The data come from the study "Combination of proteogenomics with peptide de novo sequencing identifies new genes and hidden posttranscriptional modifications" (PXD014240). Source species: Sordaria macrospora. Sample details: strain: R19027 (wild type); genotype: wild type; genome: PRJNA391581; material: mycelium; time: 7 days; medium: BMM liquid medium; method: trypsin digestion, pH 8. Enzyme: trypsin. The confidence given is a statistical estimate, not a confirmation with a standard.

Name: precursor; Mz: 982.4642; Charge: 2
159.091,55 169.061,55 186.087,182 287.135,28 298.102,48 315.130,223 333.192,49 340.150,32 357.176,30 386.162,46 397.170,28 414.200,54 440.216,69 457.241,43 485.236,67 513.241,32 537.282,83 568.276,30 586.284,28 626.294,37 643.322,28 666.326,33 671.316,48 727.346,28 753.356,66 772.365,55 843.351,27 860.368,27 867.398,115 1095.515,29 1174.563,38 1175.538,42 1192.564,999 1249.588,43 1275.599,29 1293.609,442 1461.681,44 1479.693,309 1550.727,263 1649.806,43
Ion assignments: 159.091 (imm(W)), 169.061 (b2-NH3), 186.087 (b2), 287.135 (a3), 298.102 (b3-NH3), 315.130 (b3), 333.192 (y2), 357.176 (internal-QEV), 397.170 (b4-NH3), 414.200 (b4), 440.216 (internal-PIDN), 457.241 (a5), 485.236 (b5), 537.282 (y4), 643.322 (a6), 666.326 (y5), 671.316 (b6), 753.356 (y6), 772.365 (b7), 867.398 (y7), 1095.515 (y9), 1174.563 (y10-H2O), 1175.538 (y10-NH3), 1192.564 (y10), 1275.599 (y11-H2O), 1293.609 (y11), 1461.681 (y12-H2O), 1479.693 (y12), 1550.727 (y13), 1649.806 (y14)
Proposed peptide: GQEVAWTPIDNSEGFWK
Reliability: firm, 99%
Precursor error: +1.4 ppm | Share of listed intensity explained: 92% | Backbone bonds with an ion: 12 of 16 | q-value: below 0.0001 | Protein: Peptidase A1 domain-containing protein (SMACR_07843, A0A8S8ZLD4) | Residues: 295-311